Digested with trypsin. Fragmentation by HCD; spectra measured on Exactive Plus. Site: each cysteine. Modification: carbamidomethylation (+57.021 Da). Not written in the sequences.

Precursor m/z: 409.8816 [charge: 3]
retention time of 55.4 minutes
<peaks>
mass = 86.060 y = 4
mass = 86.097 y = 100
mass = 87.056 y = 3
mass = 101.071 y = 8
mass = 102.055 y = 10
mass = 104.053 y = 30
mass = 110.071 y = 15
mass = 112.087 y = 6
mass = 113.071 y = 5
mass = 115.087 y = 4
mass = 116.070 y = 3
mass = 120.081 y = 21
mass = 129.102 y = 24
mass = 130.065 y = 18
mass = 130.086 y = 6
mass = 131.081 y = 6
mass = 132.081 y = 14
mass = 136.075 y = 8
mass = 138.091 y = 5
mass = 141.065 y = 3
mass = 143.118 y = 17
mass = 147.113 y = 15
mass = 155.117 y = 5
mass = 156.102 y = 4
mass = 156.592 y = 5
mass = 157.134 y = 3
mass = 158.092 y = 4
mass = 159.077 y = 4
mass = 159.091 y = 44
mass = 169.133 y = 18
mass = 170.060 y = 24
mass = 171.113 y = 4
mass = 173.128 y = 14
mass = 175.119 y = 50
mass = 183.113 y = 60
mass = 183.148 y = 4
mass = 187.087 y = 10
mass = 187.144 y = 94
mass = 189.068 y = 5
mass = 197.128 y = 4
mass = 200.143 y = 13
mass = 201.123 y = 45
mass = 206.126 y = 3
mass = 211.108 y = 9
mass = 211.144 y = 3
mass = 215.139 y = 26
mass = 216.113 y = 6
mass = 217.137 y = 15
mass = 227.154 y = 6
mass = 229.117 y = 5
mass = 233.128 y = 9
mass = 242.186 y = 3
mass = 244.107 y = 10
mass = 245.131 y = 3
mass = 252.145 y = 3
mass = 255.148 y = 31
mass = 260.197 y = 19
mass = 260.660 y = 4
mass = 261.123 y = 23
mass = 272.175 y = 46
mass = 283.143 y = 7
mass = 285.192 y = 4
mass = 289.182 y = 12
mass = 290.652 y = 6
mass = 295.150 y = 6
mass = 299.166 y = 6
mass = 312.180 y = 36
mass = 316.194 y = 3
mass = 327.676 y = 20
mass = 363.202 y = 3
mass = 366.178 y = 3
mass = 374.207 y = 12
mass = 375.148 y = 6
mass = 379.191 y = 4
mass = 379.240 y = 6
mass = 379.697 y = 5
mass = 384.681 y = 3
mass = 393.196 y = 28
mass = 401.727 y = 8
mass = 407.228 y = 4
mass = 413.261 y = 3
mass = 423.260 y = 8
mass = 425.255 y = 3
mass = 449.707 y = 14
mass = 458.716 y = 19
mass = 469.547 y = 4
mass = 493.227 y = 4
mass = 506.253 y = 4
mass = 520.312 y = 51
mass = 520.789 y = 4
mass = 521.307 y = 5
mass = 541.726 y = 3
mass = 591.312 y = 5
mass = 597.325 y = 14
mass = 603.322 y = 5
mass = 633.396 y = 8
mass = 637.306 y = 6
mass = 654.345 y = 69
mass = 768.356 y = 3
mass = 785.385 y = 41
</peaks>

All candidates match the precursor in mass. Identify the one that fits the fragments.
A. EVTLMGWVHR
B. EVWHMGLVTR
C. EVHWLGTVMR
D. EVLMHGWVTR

It's A: EVTLMGWVHR. Count the b and y ions that match: 11 for A, 3 for B, 3 for C and 2 for D.

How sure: 0.99
Interpreted peaks: y1+ 175.119, y2+ 312.180, y2++ 156.592, y3++ 206.126, y4+ 597.325, y4++ 299.166, y5+ 654.345, y5++ 327.676, y6+ 785.385, y6++ 393.196, b2+ 229.117, y1-NH3+ 158.092, y2-NH3+ 295.150, y4-NH3++ 290.652, y6-NH3+ 768.356, y6-NH3++ 384.681, b2-H2O+ 211.108, a1+ 102.055, a2+ 201.123, int MGW 375.148, immonium L/I 86.097, immonium M 104.053, immonium H 110.071, immonium R-NH3 112.087, immonium W 159.091